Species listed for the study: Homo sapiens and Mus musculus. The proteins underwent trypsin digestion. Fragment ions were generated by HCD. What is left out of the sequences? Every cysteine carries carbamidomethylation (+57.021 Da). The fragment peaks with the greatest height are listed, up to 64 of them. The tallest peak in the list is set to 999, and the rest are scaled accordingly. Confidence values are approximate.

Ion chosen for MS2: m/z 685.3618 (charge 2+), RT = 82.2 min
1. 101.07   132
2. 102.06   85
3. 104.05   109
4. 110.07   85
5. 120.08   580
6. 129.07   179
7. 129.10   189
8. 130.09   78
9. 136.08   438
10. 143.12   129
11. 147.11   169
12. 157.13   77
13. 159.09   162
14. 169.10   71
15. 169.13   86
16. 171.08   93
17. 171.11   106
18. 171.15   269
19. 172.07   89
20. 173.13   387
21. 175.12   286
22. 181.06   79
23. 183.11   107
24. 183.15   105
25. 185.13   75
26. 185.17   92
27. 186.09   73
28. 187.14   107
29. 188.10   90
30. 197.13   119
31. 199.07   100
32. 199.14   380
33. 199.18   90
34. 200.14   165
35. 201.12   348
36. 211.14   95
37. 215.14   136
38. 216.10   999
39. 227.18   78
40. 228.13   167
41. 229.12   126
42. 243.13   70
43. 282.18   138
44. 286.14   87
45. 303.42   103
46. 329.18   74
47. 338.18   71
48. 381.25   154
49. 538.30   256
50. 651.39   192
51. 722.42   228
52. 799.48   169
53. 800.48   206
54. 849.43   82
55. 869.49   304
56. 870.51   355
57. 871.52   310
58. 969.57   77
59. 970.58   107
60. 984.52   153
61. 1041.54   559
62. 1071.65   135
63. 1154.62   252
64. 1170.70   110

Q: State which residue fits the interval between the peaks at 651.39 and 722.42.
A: They sit 71.03 apart, and that matches alanine (A) (residue mass 71.04).

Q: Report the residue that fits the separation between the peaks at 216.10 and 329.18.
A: With a residue mass of 113.08, leucine or isoleucine (L/I) matches the gap of 113.08.

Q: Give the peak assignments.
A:
175.12,y(1)+
338.18,y(2)+
538.30,y(4)+
651.39,y(5)+
722.42,y(6)+
869.49,y(7)+
984.52,y(8)+
1041.54,y(9)+
1154.62,y(10)+
216.10,b(2)+
329.18,b(3)+
199.07,b(2)-NH3+
188.10,a(2)+
286.14,internal LGD
120.08,Imm-F
136.08,Imm-Y

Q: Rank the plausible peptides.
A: {"TNLGDFAISLYR": "99%"}

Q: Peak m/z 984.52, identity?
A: For m/z 984.52, the assignment is y(8)+: the last 8 residues (DFAISLYR), charge 1+.